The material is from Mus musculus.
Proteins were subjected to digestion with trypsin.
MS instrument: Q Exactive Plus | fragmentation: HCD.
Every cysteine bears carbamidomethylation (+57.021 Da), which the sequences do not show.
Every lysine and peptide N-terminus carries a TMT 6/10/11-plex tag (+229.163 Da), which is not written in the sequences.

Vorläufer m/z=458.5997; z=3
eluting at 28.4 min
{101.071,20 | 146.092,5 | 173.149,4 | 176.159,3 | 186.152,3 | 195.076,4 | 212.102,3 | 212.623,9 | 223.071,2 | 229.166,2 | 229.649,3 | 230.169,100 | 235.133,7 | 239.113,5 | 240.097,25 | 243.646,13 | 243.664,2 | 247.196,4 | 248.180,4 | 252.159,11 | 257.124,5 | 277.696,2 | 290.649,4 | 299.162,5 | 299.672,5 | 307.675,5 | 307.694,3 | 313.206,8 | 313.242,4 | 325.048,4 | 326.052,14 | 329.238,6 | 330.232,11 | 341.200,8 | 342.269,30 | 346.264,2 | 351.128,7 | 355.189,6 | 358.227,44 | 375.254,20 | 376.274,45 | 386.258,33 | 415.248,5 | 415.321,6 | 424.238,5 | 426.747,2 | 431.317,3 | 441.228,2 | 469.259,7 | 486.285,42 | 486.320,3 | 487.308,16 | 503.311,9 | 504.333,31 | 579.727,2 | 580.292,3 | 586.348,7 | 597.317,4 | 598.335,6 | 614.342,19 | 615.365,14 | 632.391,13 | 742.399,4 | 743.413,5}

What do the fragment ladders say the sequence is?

The 3+ precursor ion, m/z 458.5997, has neutral mass 1372.777 Da.

For the y series, read from the C-terminus and start from water plus a proton (19.018):
y1 376.274: +357.256 = K(+229.16)
y2 504.333: +128.059 = Q
y3 632.391: +128.058 = Q
Taking the last y ion from MH+ leaves 741.39 = a stretch of undetermined residues

The b series is read from the N-terminus and starts from a proton (1.007):
b1 358.227: +357.220 = Q with the terminal +229.16
b2 486.285: +128.058 = Q
b3 614.342: +128.057 = Q
b4 742.399: +128.057 = Q
From the final b ion to the full peptide (MH+, water subtracted): 613.37 = a stretch of undetermined residues

Assigned peptide QQQQQQK, theoretical mass 1372.783 Da.

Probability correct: 99%
Identified fragments: immonium Q at 101.071; intact tag at 230.169; a1 at 330.232; b1 at 358.227; y1 at 376.274; b2-NH3 at 469.259; b2 at 486.285; y2-H2O at 486.320; y2-NH3 at 487.308; y2 at 504.333; a3 at 586.348; b3-NH3 at 597.317; b3 at 614.342; y3-NH3 at 615.365; y3 at 632.391; b4 at 742.399